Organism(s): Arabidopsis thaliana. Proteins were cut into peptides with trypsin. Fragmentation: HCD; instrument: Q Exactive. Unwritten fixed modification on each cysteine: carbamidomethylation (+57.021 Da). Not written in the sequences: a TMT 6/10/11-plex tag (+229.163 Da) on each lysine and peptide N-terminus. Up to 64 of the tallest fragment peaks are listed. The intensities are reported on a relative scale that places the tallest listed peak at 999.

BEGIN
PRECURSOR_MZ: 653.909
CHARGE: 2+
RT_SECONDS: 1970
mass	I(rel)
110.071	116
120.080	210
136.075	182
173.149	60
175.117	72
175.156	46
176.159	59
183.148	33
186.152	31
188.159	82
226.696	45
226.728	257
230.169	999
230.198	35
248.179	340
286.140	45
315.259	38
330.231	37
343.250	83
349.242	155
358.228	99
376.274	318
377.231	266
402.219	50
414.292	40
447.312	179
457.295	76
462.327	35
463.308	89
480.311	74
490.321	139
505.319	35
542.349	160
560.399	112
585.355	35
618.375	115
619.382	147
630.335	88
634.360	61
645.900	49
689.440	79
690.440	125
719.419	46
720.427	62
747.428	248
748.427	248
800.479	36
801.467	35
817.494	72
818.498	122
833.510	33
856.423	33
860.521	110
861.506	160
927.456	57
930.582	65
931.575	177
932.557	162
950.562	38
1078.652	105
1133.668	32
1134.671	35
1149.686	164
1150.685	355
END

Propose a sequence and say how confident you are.
FLQELAK
ID confidence: high

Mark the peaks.
120.080 (imm. F); 230.169 (intact tag); 349.242 (a1+); 376.274 (y1+); 377.231 (b1+); 447.312 (y2+); 462.327 (a2+); 490.321 (b2+); 560.399 (y3+); 618.375 (b3+); 689.440 (y4+); 719.419 (a4+); 747.428 (b4+); 800.479 (y5-NH3+); 817.494 (y5+); 860.521 (b5+); 930.582 (y6+)